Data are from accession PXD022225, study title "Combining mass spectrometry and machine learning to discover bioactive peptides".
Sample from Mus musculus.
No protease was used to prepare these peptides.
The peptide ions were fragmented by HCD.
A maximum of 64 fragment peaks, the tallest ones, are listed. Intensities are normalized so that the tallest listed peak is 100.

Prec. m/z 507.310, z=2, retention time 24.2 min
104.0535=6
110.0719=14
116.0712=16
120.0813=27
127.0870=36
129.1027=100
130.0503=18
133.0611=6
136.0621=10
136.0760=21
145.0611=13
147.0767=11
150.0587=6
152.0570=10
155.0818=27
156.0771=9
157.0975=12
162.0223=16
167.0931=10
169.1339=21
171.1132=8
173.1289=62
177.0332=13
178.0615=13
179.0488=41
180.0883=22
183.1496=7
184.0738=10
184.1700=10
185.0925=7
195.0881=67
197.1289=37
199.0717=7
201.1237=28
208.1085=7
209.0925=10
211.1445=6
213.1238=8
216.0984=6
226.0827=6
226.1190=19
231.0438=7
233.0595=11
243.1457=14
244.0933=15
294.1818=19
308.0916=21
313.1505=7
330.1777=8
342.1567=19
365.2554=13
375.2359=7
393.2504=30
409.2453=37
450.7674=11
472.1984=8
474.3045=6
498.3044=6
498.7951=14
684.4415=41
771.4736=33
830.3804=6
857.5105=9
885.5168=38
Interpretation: KNSPLVSRL - 99%
Modified residues: none
Formula: C44H80N14O13
Calculated mass: 1012.6029 Da
Explained intensity: 17%
Bond coverage: 5 of 8
Residues the ladder does not order: P4-L5, S7-L9
Annotated peaks:
mz,ion
375.2359,y3
474.3045,y4
684.4415,y6
771.4736,y7
885.5168,y8
243.1457,b2
330.1777,b3
226.1190,b2-NH3
313.1505,b3-NH3
498.3044,parent-H2O²⁺
498.7951,parent-NH3²⁺